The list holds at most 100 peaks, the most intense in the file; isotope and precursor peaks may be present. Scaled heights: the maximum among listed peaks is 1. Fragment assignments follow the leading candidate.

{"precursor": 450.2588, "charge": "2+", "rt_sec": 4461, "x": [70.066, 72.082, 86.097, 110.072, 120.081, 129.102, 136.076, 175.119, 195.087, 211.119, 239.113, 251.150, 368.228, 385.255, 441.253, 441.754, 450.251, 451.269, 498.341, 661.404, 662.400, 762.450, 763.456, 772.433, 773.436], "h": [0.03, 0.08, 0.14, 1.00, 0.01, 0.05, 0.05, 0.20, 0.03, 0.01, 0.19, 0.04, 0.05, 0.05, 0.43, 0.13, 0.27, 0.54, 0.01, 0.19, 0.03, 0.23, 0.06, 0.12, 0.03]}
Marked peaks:
y1 175.119
y3 385.255
y4 498.341
y5 661.404
y6 762.450
b2 239.113
y3-NH3 368.228
a2 211.119
parent-H2O^2 441.253
imm P 70.066
imm L/I 86.097
imm H 110.072
imm Y 136.076
parent-H2O^2 13C 441.754
y6 13C 763.456
Candidates:
1) HTYLPIR (confidence 99%)
Precursor error: +0.6 ppm
Explained intensity: 70%
Source protein: Poly(A) polymerase I (pcnB, Q88DX1)
Residues: 221-227
Taxon: Pseudomonas putida
Neutral mass: 898.503 Da
Residues whose order the peaks leave open: P5-I6

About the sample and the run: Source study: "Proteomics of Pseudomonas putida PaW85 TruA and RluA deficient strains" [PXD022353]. The sample originates from Pseudomonas putida KT2440. Experimental condition: strain: PaW85 (KT2440 isogenic); material: whole cells; genotype: wild type; medium: M9 glucose + casamino acids; time: mid-log phase. The digest was prepared with trypsin. Instrument of acquisition: LTQ Orbitrap XL.